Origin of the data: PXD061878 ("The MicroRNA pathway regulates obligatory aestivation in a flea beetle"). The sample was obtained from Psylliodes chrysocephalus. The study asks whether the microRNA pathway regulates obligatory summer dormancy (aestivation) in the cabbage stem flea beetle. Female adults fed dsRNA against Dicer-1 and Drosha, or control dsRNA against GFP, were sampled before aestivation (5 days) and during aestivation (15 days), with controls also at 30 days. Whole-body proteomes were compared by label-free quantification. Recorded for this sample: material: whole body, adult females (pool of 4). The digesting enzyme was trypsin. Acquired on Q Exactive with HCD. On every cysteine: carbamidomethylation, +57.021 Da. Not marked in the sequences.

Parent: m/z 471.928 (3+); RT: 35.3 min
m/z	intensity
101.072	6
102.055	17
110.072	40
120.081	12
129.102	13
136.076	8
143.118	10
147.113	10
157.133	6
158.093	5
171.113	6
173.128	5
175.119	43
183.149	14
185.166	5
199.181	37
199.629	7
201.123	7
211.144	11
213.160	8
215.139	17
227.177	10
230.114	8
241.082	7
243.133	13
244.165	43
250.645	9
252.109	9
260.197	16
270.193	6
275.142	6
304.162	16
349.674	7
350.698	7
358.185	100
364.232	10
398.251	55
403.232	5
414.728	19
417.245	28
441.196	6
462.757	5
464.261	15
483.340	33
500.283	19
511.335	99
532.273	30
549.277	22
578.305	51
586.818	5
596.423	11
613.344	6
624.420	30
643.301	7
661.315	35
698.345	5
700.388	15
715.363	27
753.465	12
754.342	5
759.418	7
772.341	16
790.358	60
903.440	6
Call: RIQLLEEDLER
Assignment confidence: very strong, 99%
Backbone bonds with an ion: 9 of 10
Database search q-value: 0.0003
Protein: Tropomyosin (PSYICH_LOCUS13789, A0A9P0GLQ4)
Protein positions: 91-101
Precursor neutral mass: 1412.762 Da
Stretches of unproven order: R1-I2
Interpreted peaks:
175.119: y1
304.162: y2
417.245: y3
532.273: y4
661.315: y5
790.358: y6
903.440: y7
270.193: b2
398.251: b3
199.629: b3^2
511.335: b4
624.420: b5
753.465: b6
158.093: y1-NH3
643.301: y5-H2O
772.341: y6-H2O
483.340: a4
596.423: a5
101.072: imm Q
102.055: imm E